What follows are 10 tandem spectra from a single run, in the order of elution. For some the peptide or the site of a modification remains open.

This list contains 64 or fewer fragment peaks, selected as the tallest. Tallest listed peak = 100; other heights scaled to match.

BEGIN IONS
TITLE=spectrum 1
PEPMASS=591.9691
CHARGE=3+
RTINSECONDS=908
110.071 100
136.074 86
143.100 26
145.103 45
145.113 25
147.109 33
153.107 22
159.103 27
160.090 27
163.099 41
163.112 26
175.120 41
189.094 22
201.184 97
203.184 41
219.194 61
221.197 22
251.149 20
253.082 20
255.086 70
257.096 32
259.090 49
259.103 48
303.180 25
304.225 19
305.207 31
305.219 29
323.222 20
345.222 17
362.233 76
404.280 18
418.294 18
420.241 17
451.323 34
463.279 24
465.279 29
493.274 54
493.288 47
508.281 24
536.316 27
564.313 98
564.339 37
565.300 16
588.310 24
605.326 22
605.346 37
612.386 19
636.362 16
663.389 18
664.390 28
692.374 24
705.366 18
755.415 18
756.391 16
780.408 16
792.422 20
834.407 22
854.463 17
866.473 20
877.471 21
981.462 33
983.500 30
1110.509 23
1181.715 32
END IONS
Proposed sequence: [iTRAQ8plex]-GMAVEDSSSPYGIR isolated at M+1
Match probability: 99%
Lower-ranked matches: none
Fragment annotation: 564.313 -> b3, 136.074 -> immonium Y, 362.233 -> b1, 493.274 -> b2, 175.120 -> y1, 605.346 -> y5, 981.462 -> y9, 465.279 -> a2, 664.390 -> b4 iso1, 536.316 -> a3, 303.180 -> y5++, 692.374 -> y6, 588.310 -> y5-NH3, 508.281 -> y4, 1110.509 -> y10, 792.422 -> b5, 663.389 -> b4, 345.222 -> y3

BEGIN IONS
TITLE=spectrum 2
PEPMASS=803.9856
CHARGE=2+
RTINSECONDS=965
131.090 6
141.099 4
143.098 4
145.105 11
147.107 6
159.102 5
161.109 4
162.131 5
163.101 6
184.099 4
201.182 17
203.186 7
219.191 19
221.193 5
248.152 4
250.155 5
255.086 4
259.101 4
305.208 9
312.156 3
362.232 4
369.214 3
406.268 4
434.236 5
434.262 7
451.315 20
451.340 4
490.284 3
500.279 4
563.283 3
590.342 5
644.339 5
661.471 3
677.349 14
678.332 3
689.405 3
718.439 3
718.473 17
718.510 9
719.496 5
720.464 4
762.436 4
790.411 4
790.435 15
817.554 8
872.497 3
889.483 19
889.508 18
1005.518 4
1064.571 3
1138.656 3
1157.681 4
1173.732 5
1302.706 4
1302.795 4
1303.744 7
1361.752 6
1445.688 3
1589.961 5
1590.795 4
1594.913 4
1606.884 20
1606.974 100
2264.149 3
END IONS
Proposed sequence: [iTRAQ8plex]-EQN[Deamidated]IVPGIK[iTRAQ8plex]
Match probability: 75%
Lower-ranked matches: [iTRAQ8plex]-EQ[Deamidated]NIVPGIK[iTRAQ8plex], probability 25%
These differ only in where the modification sits.
Fragment annotation (best match): 1606.974 -> p, 451.315 -> y1, 889.508 -> b5, 718.473 -> y4, 790.435 -> b4, 677.349 -> b3, 817.554 -> y5, 434.262 -> b1, 1173.732 -> y8, 762.436 -> a4, 406.268 -> a1, 1138.656 -> b8-H2O

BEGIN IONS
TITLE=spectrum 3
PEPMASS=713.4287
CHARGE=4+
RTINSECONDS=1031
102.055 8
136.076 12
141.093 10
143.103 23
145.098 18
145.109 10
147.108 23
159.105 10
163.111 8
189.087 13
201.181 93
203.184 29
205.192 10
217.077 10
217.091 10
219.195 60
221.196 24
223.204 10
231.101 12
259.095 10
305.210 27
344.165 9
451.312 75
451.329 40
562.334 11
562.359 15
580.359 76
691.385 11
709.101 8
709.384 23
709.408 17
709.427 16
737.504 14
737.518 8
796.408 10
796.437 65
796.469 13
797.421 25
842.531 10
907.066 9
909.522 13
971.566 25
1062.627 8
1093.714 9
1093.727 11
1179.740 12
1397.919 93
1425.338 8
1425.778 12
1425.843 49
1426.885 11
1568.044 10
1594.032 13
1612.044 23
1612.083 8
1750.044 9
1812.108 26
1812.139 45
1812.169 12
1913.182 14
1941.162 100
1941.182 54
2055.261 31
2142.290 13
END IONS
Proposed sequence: [iTRAQ8plex]-K[iTRAQ8plex]K[iTRAQ8plex]LDLTAEELSEEK[iTRAQ8plex] isolated at M+1
Match probability: 99%
Lower-ranked matches: none
Fragment annotation: 1397.919 -> b4, 580.359 -> y2, 451.312 -> y1, 796.437 -> y4, 1941.182 -> b9, 1812.139 -> b8, 1612.044 -> b6, 709.408 -> y3, 562.359 -> y2-H2O, 1913.182 -> a9, 1594.032 -> b6-H2O, 909.522 -> y5, 691.385 -> y3-H2O, 102.055 -> immonium E, 1062.627 -> b11-NH3++, 737.518 -> b1

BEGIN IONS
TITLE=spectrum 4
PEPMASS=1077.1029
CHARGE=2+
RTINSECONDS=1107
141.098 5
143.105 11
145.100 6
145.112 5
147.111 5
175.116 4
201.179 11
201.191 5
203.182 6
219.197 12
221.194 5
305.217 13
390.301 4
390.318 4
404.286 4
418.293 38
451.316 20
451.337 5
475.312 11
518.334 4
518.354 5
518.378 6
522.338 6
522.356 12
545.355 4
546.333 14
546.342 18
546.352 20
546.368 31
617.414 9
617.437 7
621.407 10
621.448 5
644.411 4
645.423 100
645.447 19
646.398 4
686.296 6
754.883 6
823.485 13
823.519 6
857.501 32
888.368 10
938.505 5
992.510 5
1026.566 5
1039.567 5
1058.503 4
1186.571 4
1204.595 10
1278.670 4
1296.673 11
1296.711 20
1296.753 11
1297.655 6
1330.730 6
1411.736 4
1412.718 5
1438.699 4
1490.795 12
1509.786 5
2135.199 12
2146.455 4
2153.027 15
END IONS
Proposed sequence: [iTRAQ8plex]-IGAVPN[Deamidated]GLSTDSDVAK[iTRAQ8plex]
Match probability: 98%
Lower-ranked matches: none
Fragment annotation: 645.423 -> b4, 418.293 -> b1, 857.501 -> b6, 451.316 -> y1, 546.352 -> b3, 1296.711 -> y10, 823.485 -> y5, 522.356 -> y2, 475.312 -> b2, 754.883 -> y12++, 1330.730 -> b11, 938.505 -> y6, 518.354 -> a3, 1039.567 -> y7, 390.301 -> a1, 1278.670 -> y10-H2O, 1411.736 -> y11

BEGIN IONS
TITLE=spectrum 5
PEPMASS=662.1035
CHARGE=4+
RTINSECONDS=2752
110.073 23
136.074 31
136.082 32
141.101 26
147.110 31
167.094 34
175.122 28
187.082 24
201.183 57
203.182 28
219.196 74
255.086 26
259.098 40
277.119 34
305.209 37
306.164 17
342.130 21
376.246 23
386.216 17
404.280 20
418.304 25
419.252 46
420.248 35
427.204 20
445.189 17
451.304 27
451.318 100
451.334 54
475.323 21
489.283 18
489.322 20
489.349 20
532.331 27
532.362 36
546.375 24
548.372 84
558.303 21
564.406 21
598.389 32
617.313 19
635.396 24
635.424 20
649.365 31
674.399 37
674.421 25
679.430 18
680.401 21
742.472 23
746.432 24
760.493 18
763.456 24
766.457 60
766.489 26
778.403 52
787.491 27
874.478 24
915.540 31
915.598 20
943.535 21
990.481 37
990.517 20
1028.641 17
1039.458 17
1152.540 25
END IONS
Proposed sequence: [iTRAQ8plex]-NIMDMN[Deamidated]AGLGSFAAAIQSPK[iTRAQ8plex]
Match probability: 75%
Lower-ranked matches: something unlisted, probability 25%
Fragment annotation: 451.318 -> y1, 548.372 -> y2, 778.403 -> b4, 419.252 -> b1, 305.209 -> whole tag, 532.331 -> b2, 1152.540 -> b8, 635.396 -> y3, 746.432 -> y4-NH3, 763.456 -> y4

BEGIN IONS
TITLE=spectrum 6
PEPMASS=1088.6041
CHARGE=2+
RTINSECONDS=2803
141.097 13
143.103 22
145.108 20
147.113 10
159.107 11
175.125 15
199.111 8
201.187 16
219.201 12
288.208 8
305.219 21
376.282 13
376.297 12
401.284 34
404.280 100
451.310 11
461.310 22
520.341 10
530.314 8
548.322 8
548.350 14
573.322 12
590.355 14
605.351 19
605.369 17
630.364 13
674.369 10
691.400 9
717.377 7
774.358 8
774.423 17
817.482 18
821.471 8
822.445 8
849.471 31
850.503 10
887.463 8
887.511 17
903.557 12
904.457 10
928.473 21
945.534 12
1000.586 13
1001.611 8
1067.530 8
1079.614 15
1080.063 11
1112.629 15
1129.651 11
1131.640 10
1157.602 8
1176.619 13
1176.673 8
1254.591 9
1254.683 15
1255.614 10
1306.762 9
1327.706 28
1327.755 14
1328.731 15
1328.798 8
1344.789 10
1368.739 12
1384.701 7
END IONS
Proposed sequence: [iTRAQ8plex]-VGSGPFPTEILGSGGDLLR
Match probability: 75%
Lower-ranked matches: something unlisted, probability 25%
Fragment annotation: 404.280 -> b1, 401.284 -> y3, 849.471 -> b6, 1327.706 -> y13, 461.310 -> b2, 605.351 -> b4, 887.511 -> y9, 774.423 -> y8, 1079.614 -> p-H2O++, 1176.619 -> b9, 376.282 -> a1, 1000.586 -> y10, 630.364 -> y6, 520.341 -> a3, 288.208 -> y2, 530.314 -> b3-H2O, 717.377 -> y7

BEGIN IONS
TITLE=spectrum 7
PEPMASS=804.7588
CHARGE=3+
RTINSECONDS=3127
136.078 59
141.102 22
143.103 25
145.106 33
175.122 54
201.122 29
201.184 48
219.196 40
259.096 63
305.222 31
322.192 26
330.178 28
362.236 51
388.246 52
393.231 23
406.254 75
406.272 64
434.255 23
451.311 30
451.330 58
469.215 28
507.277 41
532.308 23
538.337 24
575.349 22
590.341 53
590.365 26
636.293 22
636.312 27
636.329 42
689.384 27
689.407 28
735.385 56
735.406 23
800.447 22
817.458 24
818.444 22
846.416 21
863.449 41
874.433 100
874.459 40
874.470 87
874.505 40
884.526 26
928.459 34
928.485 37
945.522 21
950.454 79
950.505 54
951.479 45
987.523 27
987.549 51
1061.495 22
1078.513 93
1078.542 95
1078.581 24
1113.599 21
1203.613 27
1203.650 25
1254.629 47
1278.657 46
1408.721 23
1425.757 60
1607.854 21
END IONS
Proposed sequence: [iTRAQ8plex]-TPAN[Deamidated]QGIFSIQSQVENAFR
Match probability: 80%
Lower-ranked matches: something unlisted, probability 20%
Fragment annotation: 1078.542 -> y9, 950.454 -> y8, 406.254 -> b1, 735.385 -> y6, 175.122 -> y1, 987.549 -> b7, 1278.657 -> y11, 507.277 -> y4, 863.449 -> y7, 874.459 -> b6, 689.384 -> b4, 1203.613 -> b9-H2O, 636.312 -> y5, 322.192 -> y2, 817.458 -> b5, 393.231 -> y3, 1408.721 -> y12-NH3, 1061.495 -> y9-NH3, 846.416 -> y7-NH3

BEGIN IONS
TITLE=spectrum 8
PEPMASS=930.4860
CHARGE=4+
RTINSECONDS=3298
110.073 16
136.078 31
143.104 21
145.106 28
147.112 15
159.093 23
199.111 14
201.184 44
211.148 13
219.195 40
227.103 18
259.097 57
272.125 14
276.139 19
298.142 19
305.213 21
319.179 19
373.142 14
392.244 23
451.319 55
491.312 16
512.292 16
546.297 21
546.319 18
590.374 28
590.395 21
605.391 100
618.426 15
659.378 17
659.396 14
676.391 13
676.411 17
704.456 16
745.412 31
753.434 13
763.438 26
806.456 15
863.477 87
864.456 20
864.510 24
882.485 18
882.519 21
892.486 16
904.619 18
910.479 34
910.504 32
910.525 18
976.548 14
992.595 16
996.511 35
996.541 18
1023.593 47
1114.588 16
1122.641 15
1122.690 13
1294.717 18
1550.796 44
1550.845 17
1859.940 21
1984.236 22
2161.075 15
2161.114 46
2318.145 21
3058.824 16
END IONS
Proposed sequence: [iTRAQ8plex]-GPLENLADHLADPVN[Deamidated]NNAWAYATNFVPGK[iTRAQ8plex] isolated at M+1
Match probability: 25%
Lower-ranked matches: [iTRAQ8plex]-GPLENLADHLADPVNNNAWAYATN[Deamidated]FVPGK[iTRAQ8plex] isolated at M+1, probability 5%; something unlisted, probability 70%
Fragment annotation (best match): 605.391 -> y3, 451.319 -> y1, 1550.796 -> b12, 136.078 -> immonium Y, 159.093 -> immonium W, 305.213 -> whole tag, 910.525 -> b6-H2O, 1114.588 -> b8, 491.312 -> y2-NH3, 704.456 -> y4, 110.073 -> immonium H, 2161.075 -> b18

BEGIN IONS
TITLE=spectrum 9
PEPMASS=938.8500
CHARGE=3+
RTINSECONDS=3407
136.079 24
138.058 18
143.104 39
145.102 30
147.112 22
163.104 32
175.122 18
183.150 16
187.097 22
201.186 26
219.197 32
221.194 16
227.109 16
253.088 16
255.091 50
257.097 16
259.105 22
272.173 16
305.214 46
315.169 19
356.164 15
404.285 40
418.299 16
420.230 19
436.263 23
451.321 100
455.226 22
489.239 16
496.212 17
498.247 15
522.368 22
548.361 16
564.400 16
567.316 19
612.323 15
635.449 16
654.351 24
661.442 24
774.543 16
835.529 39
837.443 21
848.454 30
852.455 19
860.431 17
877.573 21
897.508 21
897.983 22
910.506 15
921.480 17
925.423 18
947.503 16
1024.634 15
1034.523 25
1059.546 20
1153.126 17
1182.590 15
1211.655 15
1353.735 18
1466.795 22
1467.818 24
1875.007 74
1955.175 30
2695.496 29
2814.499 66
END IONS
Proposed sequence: [iTRAQ8plex]-VLVQFEDFANHN[Deamidated]AFELLAK[iTRAQ8plex]
Match probability: 35%
Lower-ranked matches: [iTRAQ8plex]-VLVQFEDFAN[Deamidated]HNAFELLAK[iTRAQ8plex], probability 30%; something unlisted, probability 35%
These differ only in where the modification sits.
Fragment annotation (best match): 451.321 -> y1, 305.214 -> whole tag, 404.285 -> b1, 897.983 -> y13++, 522.368 -> y2, 877.573 -> y5, 1353.735 -> b9, 860.431 -> b12++, 635.449 -> y3, 1024.634 -> y6, 1182.590 -> b18++

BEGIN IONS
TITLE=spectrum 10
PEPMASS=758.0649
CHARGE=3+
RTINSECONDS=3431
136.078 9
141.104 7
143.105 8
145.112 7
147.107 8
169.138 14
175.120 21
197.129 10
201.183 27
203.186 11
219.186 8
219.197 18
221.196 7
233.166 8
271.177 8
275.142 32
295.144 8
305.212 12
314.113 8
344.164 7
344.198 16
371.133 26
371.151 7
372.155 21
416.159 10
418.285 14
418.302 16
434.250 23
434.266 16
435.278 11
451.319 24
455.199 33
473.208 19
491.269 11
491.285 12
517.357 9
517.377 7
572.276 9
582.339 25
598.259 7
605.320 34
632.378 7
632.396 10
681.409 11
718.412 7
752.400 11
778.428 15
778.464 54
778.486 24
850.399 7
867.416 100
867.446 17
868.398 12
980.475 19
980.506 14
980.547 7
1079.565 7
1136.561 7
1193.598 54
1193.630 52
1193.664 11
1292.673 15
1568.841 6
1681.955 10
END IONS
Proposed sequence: [iTRAQ8plex]-EGNFDLVGN[Ammonia-loss]NFPVFFIR
Match probability: 35%
Lower-ranked matches: [iTRAQ8plex]-EGNFDLVGNN[Ammonia-loss]FPVFFIR, probability 35%; something unlisted, probability 30%
These differ only in where the modification sits.
Fragment annotation (best match): 867.416 -> b5, 778.464 -> y6, 1193.598 -> y10, 605.320 -> b3, 582.339 -> y4, 434.250 -> b1, 175.120 -> y1, 344.198 -> internal FPV, 1292.673 -> y11, 980.506 -> b6, 305.212 -> whole tag, 681.409 -> y5, 491.269 -> b2, 435.278 -> y3, 752.400 -> b4, 416.159 -> internal GN[Ammonia-loss]NF, 271.177 -> y2-NH3, 1079.565 -> b7, 850.399 -> b5-NH3

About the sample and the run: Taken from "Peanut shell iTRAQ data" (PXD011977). Species sampled: Arachis hypogaea. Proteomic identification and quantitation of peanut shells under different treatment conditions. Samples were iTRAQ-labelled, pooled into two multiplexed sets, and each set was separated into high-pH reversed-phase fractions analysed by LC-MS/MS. Experimental condition: run type: fraction series; material: shell; extract: high-pH reversed-phase peptide fraction; itraq channels: mixed treatment conditions. Cleavage enzyme: trypsin. Acquired on TripleTOF 5600.